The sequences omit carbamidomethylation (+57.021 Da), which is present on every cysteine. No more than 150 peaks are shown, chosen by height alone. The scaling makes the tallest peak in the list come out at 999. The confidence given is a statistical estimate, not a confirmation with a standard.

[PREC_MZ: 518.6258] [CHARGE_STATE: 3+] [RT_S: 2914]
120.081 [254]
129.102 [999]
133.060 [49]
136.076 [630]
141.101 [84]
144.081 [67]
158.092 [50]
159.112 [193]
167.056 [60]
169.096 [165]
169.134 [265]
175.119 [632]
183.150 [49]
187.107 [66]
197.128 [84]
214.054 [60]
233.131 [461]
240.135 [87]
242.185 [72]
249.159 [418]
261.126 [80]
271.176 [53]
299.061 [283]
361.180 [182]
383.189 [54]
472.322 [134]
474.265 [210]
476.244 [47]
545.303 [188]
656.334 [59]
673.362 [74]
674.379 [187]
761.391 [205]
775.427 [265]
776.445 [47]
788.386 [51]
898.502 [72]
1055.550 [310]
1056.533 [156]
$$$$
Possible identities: {"VSALKPAVDQALADR": "secure"}
Mods: none
Calculated monoisotopic mass: 1552.8573 Da
What each peak is: 158.092 is y1-NH3 | 159.112 is a2 | 169.096 is b2-H2O | 175.119 is y1 | 187.107 is b2 | 240.135 is b3-H2O | 361.180 is y3 | 383.189 is internal-PAVD | 474.265 is y4 | 545.303 is y5 | 656.334 is y6-NH3 | 673.362 is y6 | 788.386 is y7 | 1055.550 is y10

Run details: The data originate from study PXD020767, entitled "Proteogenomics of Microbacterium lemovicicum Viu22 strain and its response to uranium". The sample comes from Microbacterium sp. LEw-1055. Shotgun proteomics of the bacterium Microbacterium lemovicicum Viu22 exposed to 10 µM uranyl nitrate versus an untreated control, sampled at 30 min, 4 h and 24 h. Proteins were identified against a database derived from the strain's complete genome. Proteolysis: trypsin. Source instrument: Q Exactive HF.